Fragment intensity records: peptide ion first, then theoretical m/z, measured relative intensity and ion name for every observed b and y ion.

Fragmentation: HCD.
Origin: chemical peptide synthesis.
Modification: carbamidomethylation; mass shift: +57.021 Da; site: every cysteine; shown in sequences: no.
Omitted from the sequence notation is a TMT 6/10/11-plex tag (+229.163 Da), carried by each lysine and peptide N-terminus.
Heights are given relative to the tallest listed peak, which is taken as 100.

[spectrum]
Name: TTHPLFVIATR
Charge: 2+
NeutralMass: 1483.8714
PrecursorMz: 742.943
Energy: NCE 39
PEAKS
175.119 / 39 [y1]
276.167 / 6 [y2]
331.218 / 37 [b1]
347.204 / 10 [y3]
390.234 / 43 [b5²⁺]
432.266 / 41 [b2]
460.288 / 9 [y4]
463.768 / 54 [b6²⁺]
513.303 / 28 [b7²⁺]
569.324 / 55 [b3]
569.845 / 9 [b8²⁺]
706.425 / 11 [y6]
779.461 / 7 [b5]
819.509 / 6 [y7]
916.561 / 100 [y8]
926.530 / 10 [b6]
1025.598 / 9 [b7]
1053.620 / 23 [y9]
1154.668 / 21 [y10]

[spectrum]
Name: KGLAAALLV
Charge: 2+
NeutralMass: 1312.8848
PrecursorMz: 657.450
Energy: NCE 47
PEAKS
118.086 / 1 [y1]
231.170 / 5 [y2]
414.789 / 85 [b4²⁺]
415.292 / 23 [y4]
450.308 / 100 [b5²⁺]
485.826 / 42 [b6²⁺]
486.329 / 15 [y5]
542.368 / 3 [b7²⁺]
587.428 / 5 [b1]
644.450 / 5 [b2]
670.450 / 2 [y7]
757.534 / 6 [b3]
828.571 / 11 [b4]
899.608 / 14 [b5]
970.645 / 7 [b6]

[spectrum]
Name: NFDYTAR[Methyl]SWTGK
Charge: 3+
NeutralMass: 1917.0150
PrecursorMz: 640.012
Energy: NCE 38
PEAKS
344.213 / 28 [b1]
376.276 / 19 [y1]
433.297 / 46 [y2]
491.282 / 16 [b2]
534.345 / 79 [y3]
556.290 / 14 [b7²⁺]
575.333 / 12 [y8²⁺]
606.308 / 100 [b3]
656.864 / 97 [y9²⁺]
692.846 / 10 [b9²⁺]
714.378 / 16 [y10²⁺]
720.424 / 38 [y4]
769.372 / 22 [b4]
787.912 / 27 [y11²⁺]
807.456 / 57 [y5]
870.419 / 32 [b5]
941.457 / 21 [b6]

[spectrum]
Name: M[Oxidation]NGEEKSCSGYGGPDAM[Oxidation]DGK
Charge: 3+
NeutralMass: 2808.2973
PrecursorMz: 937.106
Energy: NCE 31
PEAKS
376.276 / 2 [y1]
433.297 / 26 [y2]
489.742 / 2 [y7²⁺]
491.249 / 1 [b2]
518.253 / 2 [y8²⁺]
548.324 / 1 [y3]
625.826 / 1 [b7²⁺]
677.313 / 2 [b4]
695.360 / 2 [y4]
705.841 / 2 [b8²⁺]
749.358 / 2 [b9²⁺]
766.397 / 9 [y5]
777.868 / 2 [b10²⁺]
806.355 / 2 [b5]
859.400 / 7 [b11²⁺]
887.911 / 5 [b12²⁺]
916.421 / 100 [b13²⁺]
978.476 / 3 [y7]
1002.482 / 3 [y15²⁺]
1022.461 / 19 [b15²⁺]
1035.498 / 3 [y8]
1057.980 / 3 [b16²⁺]
1067.003 / 2 [y16²⁺]
1092.519 / 5 [y9]
1160.035 / 3 [y18²⁺]
1189.011 / 12 [b18²⁺]
1217.057 / 2 [y19²⁺]
1255.583 / 2 [y10]
1312.604 / 2 [y11]
1646.699 / 1 [y14]

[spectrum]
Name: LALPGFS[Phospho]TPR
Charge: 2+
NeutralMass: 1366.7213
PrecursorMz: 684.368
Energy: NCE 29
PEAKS
175.119 / 12 [y1]
272.172 / 52 [y2]
343.254 / 46 [b1]
373.219 / 37 [y3]
414.291 / 45 [b2]
527.375 / 100 [b3]
624.428 / 3 [b4]
681.450 / 6 [b5]
828.518 / 4 [b6]
841.360 / 17 [y7]
1025.482 / 4 [y9]

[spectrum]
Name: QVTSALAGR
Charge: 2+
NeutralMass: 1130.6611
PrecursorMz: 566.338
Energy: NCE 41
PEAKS
175.119 / 100 [y1]
232.140 / 16 [y2]
303.178 / 21 [y3]
358.229 / 88 [b1]
416.262 / 11 [y4]
457.297 / 38 [b2]
487.299 / 12 [y5]
558.345 / 26 [b3]
574.331 / 16 [y6]
645.377 / 59 [b4]
675.378 / 35 [y7]
716.414 / 100 [b5]
774.447 / 47 [y8]
829.498 / 32 [b6]
900.535 / 12 [b7]

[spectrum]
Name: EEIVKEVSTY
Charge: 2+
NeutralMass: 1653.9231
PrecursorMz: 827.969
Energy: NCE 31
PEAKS
182.081 / 2 [y1]
283.129 / 3 [y2]
359.213 / 20 [b1]
488.255 / 31 [b2]
529.337 / 25 [b5²⁺]
593.858 / 100 [b6²⁺]
601.339 / 26 [b3]
643.392 / 98 [b7²⁺]
686.908 / 72 [b8²⁺]
700.408 / 23 [b4]
737.432 / 44 [b9²⁺]
955.530 / 16 [y6]
1054.598 / 13 [y7]
1057.666 / 2 [b5]
1167.682 / 10 [y8]
1186.708 / 3 [b6]
1285.777 / 2 [b7]
1296.725 / 11 [y9]
1372.809 / 1 [b8]

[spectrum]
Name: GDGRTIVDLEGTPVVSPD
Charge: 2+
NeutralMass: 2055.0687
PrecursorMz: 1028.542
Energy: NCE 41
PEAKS
134.045 / 1 [y1]
231.098 / 100 [y2]
287.192 / 3 [b1]
318.130 / 21 [y3]
402.219 / 26 [b2]
459.240 / 3 [b3]
578.830 / 8 [b9²⁺]
615.341 / 5 [b4]
643.351 / 24 [b10²⁺]
671.862 / 28 [b11²⁺]
716.389 / 2 [b5]
722.386 / 21 [b12²⁺]
770.912 / 9 [b13²⁺]
820.446 / 5 [b14²⁺]
829.473 / 2 [b6]
885.449 / 2 [y17²⁺]
928.541 / 4 [b7]
1043.568 / 30 [b8]
1156.652 / 2 [b9]
1285.695 / 5 [b10]
1342.716 / 4 [b11]
1443.764 / 3 [b12]

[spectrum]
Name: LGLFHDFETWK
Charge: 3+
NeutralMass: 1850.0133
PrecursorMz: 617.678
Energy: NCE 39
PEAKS
343.254 / 3 [b1]
376.276 / 32 [y1]
399.247 / 18 [b5²⁺]
400.276 / 8 [b2]
456.761 / 100 [b6²⁺]
513.360 / 34 [b3]
530.295 / 9 [b7²⁺]
562.355 / 30 [y2]
594.816 / 12 [b8²⁺]
596.303 / 3 [y7²⁺]
660.428 / 59 [b4]
663.403 / 32 [y3]
792.445 / 14 [y4]
797.487 / 3 [b5]
912.514 / 3 [b6]
939.514 / 10 [y5]
1054.541 / 6 [y6]

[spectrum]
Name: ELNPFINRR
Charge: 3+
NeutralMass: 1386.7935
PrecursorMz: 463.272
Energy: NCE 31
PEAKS
175.119 / 20 [y1]
223.135 / 1 [y3²⁺]
279.677 / 3 [y4²⁺]
331.220 / 4 [y2]
359.213 / 19 [b1]
401.738 / 19 [y6²⁺]
445.263 / 7 [y3]
458.759 / 4 [y7²⁺]
472.297 / 30 [b2]
515.301 / 16 [y8²⁺]
558.347 / 18 [y4]
586.340 / 100 [b3]
607.348 / 10 [b8²⁺]
683.393 / 1 [b4]
705.415 / 3 [y5]
802.468 / 8 [y6]
830.461 / 8 [b5]
916.511 / 1 [y7]
943.545 / 2 [b6]
1057.588 / 1 [b7]